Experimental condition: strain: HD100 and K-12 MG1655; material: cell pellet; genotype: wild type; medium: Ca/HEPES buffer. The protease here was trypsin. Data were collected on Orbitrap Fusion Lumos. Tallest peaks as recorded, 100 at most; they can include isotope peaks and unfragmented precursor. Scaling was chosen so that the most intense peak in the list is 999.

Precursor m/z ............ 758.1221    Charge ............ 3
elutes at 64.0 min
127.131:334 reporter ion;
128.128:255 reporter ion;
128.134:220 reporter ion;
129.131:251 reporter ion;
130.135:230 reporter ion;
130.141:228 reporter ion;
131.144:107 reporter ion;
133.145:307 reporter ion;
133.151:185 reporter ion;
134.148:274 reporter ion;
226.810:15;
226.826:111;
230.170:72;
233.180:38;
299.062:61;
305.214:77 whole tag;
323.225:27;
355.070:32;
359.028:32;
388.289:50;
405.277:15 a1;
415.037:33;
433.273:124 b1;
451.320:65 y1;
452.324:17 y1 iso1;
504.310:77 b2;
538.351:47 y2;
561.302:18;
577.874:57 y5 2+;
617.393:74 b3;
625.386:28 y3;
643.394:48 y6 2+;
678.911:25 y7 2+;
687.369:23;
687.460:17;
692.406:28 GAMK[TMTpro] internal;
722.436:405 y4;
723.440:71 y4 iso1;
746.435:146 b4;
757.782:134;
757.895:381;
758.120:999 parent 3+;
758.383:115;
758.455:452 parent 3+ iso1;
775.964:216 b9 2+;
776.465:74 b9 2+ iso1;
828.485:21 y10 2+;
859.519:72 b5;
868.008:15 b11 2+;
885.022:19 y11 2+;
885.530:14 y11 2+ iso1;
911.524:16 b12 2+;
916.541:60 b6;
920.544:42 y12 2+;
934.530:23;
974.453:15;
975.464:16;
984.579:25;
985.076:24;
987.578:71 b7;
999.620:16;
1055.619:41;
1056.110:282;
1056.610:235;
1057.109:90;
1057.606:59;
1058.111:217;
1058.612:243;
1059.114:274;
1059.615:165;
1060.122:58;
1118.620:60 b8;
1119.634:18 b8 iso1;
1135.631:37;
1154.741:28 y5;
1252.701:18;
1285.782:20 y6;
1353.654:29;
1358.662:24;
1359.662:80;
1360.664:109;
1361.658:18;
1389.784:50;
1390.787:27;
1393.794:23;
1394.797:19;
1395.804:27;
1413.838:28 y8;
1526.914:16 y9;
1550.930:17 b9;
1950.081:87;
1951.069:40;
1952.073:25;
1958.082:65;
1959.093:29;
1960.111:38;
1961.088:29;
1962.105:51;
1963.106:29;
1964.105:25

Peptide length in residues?
Its length is 13 residues.

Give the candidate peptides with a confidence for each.
[TMTpro]-QALELGAMK[TMTpro]PSSK[TMTpro]
Reliability: 99%

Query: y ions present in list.
y1, y2, y3, y4, y5, y6, y7, y8, y9, y10, y11 and y12.